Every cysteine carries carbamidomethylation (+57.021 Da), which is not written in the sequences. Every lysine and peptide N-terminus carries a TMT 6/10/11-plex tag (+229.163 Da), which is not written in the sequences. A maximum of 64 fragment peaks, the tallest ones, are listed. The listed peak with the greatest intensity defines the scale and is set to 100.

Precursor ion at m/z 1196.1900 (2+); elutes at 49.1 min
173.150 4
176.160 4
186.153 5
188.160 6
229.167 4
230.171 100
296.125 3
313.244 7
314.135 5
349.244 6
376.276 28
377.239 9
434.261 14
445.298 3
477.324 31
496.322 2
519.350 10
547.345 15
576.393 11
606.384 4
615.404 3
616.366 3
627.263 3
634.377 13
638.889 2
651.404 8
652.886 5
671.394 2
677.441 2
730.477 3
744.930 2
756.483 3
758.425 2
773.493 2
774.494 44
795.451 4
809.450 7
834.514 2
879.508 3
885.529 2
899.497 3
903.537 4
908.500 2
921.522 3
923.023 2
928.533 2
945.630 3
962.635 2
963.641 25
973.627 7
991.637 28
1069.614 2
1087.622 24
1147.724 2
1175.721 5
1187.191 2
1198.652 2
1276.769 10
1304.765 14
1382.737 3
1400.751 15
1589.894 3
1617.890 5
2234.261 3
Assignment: FGLSKPSEPSEPTVTK
Probability: 99%
Other candidates: nothing close
Modifications: only the fixed ones; Error: -0.5 ppm; Backbone bonds with an ion: 13 of 15; Protein: Titin (Ttn, A2ASS6); Location: 32989-33004; Species: Mus musculus
Marked peaks:
173.150 4 unknown
176.160 4 unknown
186.153 5 unknown
188.160 6 unknown
229.167 4 unknown
230.171 100 cleaved tag
296.125 3 PSE-H2O internal
313.244 7 unknown
314.135 5 PSE internal
349.244 6 a1+
376.276 28 y1+
377.239 9 b1+
434.261 14 b2+
445.298 3 SK internal
477.324 31 y2+
496.322 2 unknown
519.350 10 a3+
547.345 15 b3+
576.393 11 y3+
606.384 4 a4+
615.404 3 GLSK internal
616.366 3 b4-H2O+
627.263 3 PSEPSE internal
634.377 13 b4+
638.889 2 unknown
651.404 8 unknown
652.886 5 b8++
671.394 2 KPSE internal
677.441 2 y4+
730.477 3 unknown
744.930 2 b10++
756.483 3 y5-H2O+
758.425 2 unknown
773.493 2 unknown
774.494 44 y5+
795.451 4 unknown
809.450 7 b11++
834.514 2 unknown
879.508 3 y12++
885.529 2 y6-H2O+
899.497 3 b13-H2O++
903.537 4 y6+
908.500 2 b13++
921.522 3 unknown
923.023 2 y13++
928.533 2 unknown
945.630 3 unknown
962.635 2 unknown
963.641 25 a5+
973.627 7 b5-H2O+
991.637 28 b5+
1069.614 2 y8-H2O+
1087.622 24 y8+
1147.724 2 a7+
1175.721 5 b7+
1187.191 2 parent-H2O++
1198.652 2 y9-H2O+
1276.769 10 a8+
1304.765 14 b8+
1382.737 3 y11-H2O+
1400.751 15 y11+
1589.894 3 a11+
1617.890 5 b11+
2234.261 3 unknown

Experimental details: Taxon: Mus musculus. Sample details: material: skeletal muscle. The proteins had been digested by trypsin. Which instrument? Q Exactive HF.